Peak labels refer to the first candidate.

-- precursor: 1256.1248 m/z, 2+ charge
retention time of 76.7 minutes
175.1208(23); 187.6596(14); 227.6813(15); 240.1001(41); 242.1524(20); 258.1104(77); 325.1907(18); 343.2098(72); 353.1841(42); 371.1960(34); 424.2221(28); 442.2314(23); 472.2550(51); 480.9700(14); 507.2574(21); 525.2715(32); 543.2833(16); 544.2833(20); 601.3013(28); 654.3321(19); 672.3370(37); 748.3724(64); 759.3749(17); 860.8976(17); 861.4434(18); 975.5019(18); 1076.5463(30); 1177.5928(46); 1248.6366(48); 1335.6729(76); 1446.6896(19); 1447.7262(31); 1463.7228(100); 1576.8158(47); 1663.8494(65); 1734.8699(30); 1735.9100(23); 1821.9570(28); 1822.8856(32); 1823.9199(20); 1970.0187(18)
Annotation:
* 175.1208 = y1
* 343.2098 = y3
* 472.2550 = y4
* 601.3013 = y5
* 748.3724 = y6
* 861.4434 = y7
* 975.5019 = y8
* 1076.5463 = y9
* 1177.5928 = y10
* 1248.6366 = y11
* 1335.6729 = y12
* 1463.7228 = y13
* 1576.8158 = y14
* 1663.8494 = y15
* 1734.8699 = y16
* 258.1104 = b2
* 371.1960 = b3
* 442.2314 = b4
* 543.2833 = b5
* 1446.6896 = y13-NH3
* 240.1001 = b2-H2O
* 353.1841 = b3-H2O
* 424.2221 = b4-H2O
* 525.2715 = b5-H2O
* 672.3370 = b6-H2O
* 759.3749 = b7-H2O
* 242.1524 = internal-QI
Sequences that fit:
- EQIATFSASIQSATTNIFEEPAR	99%
Modified residues: none | Precursor mass error: +2.4 ppm | Share of listed intensity explained: 79% | Bond coverage: 19 of 22 | Source protein: Lon protease homolog, mitochondrial (PIM1, P36775) | Location: 418-440 | Organism: Saccharomyces cerevisiae | Precursor neutral mass: 2510.235 Da | Stretches of unproven order: E1-Q2, F6-S7, P21-A22

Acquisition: The sample under study is from Saccharomyces cerevisiae. The sample: material: mitochondria; genotype: fmp40 deletion; method: Orbitrap Exploris 480, DDA positive mode. Peptides were generated by digestion with trypsin. Fragmentation used: HCD.